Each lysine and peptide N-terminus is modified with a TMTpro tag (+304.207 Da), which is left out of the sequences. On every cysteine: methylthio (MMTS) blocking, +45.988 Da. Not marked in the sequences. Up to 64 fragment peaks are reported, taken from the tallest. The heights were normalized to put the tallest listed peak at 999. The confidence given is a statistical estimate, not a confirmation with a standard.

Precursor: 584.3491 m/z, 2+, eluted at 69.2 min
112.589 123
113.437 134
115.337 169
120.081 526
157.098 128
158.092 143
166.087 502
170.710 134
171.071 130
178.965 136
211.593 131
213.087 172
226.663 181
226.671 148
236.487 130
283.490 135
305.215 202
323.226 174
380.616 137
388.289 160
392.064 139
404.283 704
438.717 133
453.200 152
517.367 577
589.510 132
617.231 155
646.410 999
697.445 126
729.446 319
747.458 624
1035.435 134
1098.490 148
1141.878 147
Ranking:
1) VLETVGVF - 0.98
Modified residues: only the fixed ones; Calculated monoisotopic mass: 1166.6872 Da; Error: -3.0 ppm; Share of listed intensity explained: 56%; Bond coverage: 5 of 7; Protein match: Polymerase delta-interacting protein 2 (POLDIP2, Q9Y2S7); Location: 61-68; Measured neutral mass: 1166.684 Da
Peak labels: {"y1": 166.09, "b1": 404.28, "b2": 517.37, "b3": 646.41, "b4": 747.46, "b4-H2O": 729.45, "VG internal": 157.10, "imm. F": 120.08, "tag ion": 305.22}

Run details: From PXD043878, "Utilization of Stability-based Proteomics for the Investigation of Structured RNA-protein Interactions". The sample originates from Homo sapiens. Recorded for this sample: strain: LNCaP; material: nuclear lysate. Protease for the digest: trypsin. Data were collected with HCD fragmentation on Orbitrap Exploris 480.